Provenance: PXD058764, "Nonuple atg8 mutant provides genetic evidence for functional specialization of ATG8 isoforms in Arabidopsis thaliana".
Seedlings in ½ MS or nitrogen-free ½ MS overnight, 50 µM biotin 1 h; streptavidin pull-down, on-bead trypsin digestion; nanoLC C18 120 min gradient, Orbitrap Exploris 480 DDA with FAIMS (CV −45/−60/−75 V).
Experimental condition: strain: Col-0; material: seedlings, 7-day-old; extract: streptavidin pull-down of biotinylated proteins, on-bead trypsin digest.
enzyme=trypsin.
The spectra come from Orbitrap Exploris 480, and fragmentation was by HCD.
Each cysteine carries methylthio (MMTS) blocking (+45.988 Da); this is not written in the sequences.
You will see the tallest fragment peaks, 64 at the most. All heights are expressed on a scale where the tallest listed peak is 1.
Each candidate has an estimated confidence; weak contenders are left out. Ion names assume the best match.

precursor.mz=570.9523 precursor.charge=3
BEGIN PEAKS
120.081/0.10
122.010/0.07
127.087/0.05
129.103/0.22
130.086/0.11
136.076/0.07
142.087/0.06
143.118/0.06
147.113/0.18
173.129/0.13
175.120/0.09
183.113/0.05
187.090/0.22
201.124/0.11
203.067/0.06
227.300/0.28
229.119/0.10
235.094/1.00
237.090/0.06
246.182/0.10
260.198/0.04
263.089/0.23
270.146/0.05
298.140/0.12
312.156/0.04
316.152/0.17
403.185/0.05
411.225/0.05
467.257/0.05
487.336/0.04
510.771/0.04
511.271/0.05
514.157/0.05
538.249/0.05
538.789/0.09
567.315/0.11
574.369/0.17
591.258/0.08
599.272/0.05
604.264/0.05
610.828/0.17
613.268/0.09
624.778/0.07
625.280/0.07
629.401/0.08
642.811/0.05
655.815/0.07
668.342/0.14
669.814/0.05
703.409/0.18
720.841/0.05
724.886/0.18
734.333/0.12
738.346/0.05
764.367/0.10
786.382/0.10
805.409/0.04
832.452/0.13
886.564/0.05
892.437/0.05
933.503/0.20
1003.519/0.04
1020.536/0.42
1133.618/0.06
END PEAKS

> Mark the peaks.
{"y1": 147.113, "y4": 487.336, "y5": 574.369, "y6": 703.409, "y7": 832.452, "y8": 933.503, "y8(2+)": 467.257, "y9": 1020.536, "y9(2+)": 510.771, "y10": 1133.618, "y10(2+)": 567.315, "y11(2+)": 610.828, "y12(2+)": 668.342, "y13(2+)": 724.886, "b2": 263.089, "y1-H2O": 129.103, "y1-NH3": 130.086, "a1": 122.010, "a2": 235.094, "SL-CO internal": 173.129, "SL-H2O internal": 183.113, "SL internal": 201.124, "DS internal": 203.067, "LD internal": 229.119, "LDS-H2O internal": 298.140, "LDS internal": 316.152, "DSLS internal": 403.185, "y9(2+) isotope": 511.271}

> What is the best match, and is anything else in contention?
CLLDSLSTEESALRK [almost certain, 99%]